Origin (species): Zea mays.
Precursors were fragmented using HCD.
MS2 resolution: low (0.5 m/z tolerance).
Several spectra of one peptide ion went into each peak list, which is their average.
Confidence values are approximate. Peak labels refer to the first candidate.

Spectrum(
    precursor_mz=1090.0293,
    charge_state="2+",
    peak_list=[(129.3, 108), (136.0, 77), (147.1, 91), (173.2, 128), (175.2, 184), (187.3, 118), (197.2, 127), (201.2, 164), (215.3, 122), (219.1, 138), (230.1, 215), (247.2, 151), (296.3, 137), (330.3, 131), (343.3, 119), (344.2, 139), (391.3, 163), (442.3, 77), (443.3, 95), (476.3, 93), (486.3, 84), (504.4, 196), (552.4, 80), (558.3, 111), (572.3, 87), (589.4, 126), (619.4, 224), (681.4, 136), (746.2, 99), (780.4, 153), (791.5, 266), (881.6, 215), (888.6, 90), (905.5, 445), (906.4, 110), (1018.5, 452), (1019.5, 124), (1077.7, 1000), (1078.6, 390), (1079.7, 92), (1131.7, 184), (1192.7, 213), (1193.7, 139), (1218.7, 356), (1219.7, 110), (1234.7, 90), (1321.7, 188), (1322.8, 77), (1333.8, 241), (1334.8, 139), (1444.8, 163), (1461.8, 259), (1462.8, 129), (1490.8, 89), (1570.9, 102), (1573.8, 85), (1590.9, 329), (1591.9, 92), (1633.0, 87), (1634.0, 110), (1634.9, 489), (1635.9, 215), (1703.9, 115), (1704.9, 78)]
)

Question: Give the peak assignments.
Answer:
ion	m/z
y1 +R	175.2
y3 +SE	391.3
y4 +I	504.4
y5 +D	619.4
y7 +GD	791.5
y8 +N	905.5
y9 +L	1018.5
y10 +L	1131.7
y11 +S	1218.7
y12 +D	1333.8
y13 +Q	1461.8
y14 +E	1590.9
y15 +L	1703.9
b2 +FV	247.2
b4 +TQ	476.3
b5 +L	589.4
y4-H2O	486.3
y13-NH3	1444.8
y14-NH3	1573.8
b3-H2O	330.3
b5-NH3	572.3
a2	219.1
y8 iso1	906.4
y9 iso1	1019.5
y11 iso1	1219.7
y12 iso1	1334.8
y13 iso1	1462.8
y14 iso1	1591.9
y15 iso1	1704.9

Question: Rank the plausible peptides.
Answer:
* FVTQLEQDSLLNGDDISER | confident, 99%

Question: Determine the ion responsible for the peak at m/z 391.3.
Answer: m/z 391.3 corresponds to y3, i.e. the last 3 residues (SER), charge 1+.

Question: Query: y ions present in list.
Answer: y1, y3, y4, y5, y7, y8, y9, y10, y11, y12, y13, y14 and y15.